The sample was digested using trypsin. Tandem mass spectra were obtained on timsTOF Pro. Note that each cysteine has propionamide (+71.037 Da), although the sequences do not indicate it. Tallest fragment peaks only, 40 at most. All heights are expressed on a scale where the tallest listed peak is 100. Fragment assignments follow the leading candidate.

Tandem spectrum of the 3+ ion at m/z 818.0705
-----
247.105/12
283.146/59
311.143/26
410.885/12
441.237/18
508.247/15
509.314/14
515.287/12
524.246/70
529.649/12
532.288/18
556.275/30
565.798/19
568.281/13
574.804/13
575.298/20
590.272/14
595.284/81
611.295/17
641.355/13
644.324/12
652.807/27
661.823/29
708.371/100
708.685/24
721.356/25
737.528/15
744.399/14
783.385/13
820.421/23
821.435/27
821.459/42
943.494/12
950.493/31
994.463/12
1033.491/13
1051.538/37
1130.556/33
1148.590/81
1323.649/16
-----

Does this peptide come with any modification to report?
Negative.

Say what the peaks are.
a2 at 283.146 | b2 at 311.143 | int PTEI at 441.237 | y4 at 524.246 | y10-H2O^2+ at 565.798 | y10^2+ at 574.804 | y5 at 595.284 | y11-H2O^2+ at 652.807 | y11^2+ at 661.823 | y6 at 708.371 | int PLDFTF at 721.356 | b6 at 783.385 | y7 at 821.459 | y8 at 950.493 | y9 at 1051.538 | b9 at 1130.556 | y10 at 1148.590

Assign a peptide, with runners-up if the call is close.
FYPLDFTFVCPTEIIAFSDR [very strong, 99%]